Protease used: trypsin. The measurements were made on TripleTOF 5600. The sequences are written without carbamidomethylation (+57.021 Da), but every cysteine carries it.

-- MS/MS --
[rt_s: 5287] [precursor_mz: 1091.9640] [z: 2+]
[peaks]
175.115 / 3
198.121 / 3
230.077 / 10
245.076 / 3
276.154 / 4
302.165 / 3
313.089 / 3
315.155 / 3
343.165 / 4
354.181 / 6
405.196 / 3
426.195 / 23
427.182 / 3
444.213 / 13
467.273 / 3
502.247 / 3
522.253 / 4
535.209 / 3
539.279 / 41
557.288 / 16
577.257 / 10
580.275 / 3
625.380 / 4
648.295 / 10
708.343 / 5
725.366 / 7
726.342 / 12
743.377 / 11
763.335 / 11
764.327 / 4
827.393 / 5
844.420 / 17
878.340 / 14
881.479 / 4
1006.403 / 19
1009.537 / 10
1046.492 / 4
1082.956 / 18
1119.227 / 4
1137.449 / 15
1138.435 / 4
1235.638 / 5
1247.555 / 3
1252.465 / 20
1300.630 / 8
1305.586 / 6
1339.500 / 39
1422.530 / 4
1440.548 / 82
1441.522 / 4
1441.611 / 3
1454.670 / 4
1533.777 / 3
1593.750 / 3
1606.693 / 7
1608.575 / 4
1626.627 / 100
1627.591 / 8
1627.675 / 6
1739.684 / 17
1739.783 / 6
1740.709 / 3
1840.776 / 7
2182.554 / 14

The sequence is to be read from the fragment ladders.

Given a precursor m/z of 1091.9640 and a charge of 2+, the neutral mass equals 2181.913 Da.

y ladder, starting at 19.018 for water plus a proton, read from the C-terminus:
y 577.257: +558.239 = a gap of unknown composition
y 648.295: +71.038 = A
y 763.335: +115.040 = D
y 1006.403: +243.068 = maybe D + Q, or E + N; order not shown
y 1137.449: +131.046 = M
y 1252.465: +115.016 = D
y 1339.500: +87.035 = S
y 1440.548: +101.048 = T
y 1626.627: +186.079 = W
y 1840.776: +214.149 = maybe L/I + T; order not shown
Mass difference, last y ion to MH+: 342.14 = a gap of unknown composition

b series from the N-terminal end, starting value H+ (1.007):
b2 230.077: +229.070 = maybe D + N; order not shown
b3 343.165: +113.088 = L/I
b4 444.213: +101.048 = T
b5 557.288: +113.075 = L/I
b6 743.377: +186.089 = W
b7 844.420: +101.043 = T
b9 1046.492: +202.072 = maybe A + M, or D + S; order not shown
b11 1305.586: +259.094 = maybe C(+57.02) + V, or M + Q; order not shown
b 1606.693: +301.107 = maybe D + W; order not shown
Step from the last b ion to MH+ less water: 558.22 = a gap of unknown composition

Across the two ladders, b 1305.586 to the complement of y 1006.403: 128.06 = Q
Across the two ladders, b 1305.586 to the complement of y 763.335: 115.01 = D

Sequence with mass gaps: [229.070 Da]LTLWTSDMQDDA[558.239 Da]. Mass does not tell L from I, so L stands for either.

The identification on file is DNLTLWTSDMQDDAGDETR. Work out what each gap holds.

229.070 = DN (calculated 229.070)
558.239 = GDETR (calculated 558.240)
The whole peptide comes to 2181.912 Da, against 2181.913 measured.

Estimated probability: 0.99
Peak identities: 577.26 y5, 648.30 y6 +A, 763.34 y7 +D, 878.34 y8 +D, 1006.40 y9 +Q, 1137.45 y10 +M, 1252.47 y11 +D, 1339.50 y12 +S, 1440.55 y13 +T, 1626.63 y14 +W, 1739.68 y15 +L, 1840.78 y16 +T, 230.08 b2 +DN, 343.17 b3 +L, 444.21 b4 +T, 557.29 b5 +L, 743.38 b6 +W, 844.42 b7 +T, 1046.49 b9 +SD, 1305.59 b11 +MQ, 1606.69 b14 +DDA, 1422.53 y13-H2O, 426.20 b4-H2O, 427.18 b4-NH3, 539.28 b5-H2O, 725.37 b6-H2O, 726.34 b6-NH3, 827.39 b7-NH3, 1082.96 parent-H2O(2+), 245.08 internal DE